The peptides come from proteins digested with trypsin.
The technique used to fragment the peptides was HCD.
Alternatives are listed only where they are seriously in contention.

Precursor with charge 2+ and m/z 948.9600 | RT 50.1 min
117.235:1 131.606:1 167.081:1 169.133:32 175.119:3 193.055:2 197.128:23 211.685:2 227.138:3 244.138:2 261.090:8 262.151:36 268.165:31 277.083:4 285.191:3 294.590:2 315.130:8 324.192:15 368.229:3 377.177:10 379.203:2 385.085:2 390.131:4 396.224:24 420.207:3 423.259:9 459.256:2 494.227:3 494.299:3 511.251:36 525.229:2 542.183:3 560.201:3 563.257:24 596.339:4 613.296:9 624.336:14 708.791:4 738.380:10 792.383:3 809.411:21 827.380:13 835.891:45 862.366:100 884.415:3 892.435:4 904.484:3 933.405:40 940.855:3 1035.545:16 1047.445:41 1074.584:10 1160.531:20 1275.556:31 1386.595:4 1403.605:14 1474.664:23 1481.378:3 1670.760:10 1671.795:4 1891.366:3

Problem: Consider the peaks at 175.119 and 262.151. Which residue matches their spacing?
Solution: That is a gap of 87.032, so it matches serine (S) (residue mass 87.032).

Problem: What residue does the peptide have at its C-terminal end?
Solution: The residue is arginine (R).

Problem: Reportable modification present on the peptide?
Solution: Yes. Present: acetylation on the N-terminus.

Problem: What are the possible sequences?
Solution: [Acetyl]-AIPVAQDLNAPSDWDSR - high

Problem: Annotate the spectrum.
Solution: 169.133 -> int PV-CO; 175.119 -> y1; 197.128 -> int PV; 227.138 -> b2; 244.138 -> y2-H2O; 262.151 -> y2; 268.165 -> int PVA; 315.130 -> int AQD; 324.192 -> b3; 377.177 -> y3; 396.224 -> int PVAQ; 423.259 -> b4; 494.299 -> b5; 511.251 -> int PVAQD; 563.257 -> y4; 624.336 -> int PVAQDL; 827.380 -> y15-NH3²⁺; 835.891 -> y15²⁺; 862.366 -> y7; 892.435 -> y16²⁺; 933.405 -> y8; 1035.545 -> b10; 1047.445 -> y9; 1160.531 -> y10; 1275.556 -> y11; 1386.595 -> y12-NH3; 1403.605 -> y12; 1474.664 -> y13; 1670.760 -> y15

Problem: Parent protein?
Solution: Osteopontin (SPP1, P10451), residues 204 to 220.

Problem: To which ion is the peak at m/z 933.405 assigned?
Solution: m/z 933.405 is assigned as y8, that is, the last 8 residues (APSDWDSR), charge 1+.

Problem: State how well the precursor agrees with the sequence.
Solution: The m/z should be 948.9580 in theory, so the error is +2.2 ppm.

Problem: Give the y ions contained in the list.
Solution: y1, y2, y3, y4, y7, y8, y9, y10, y11, y12, y13, y15 and y16.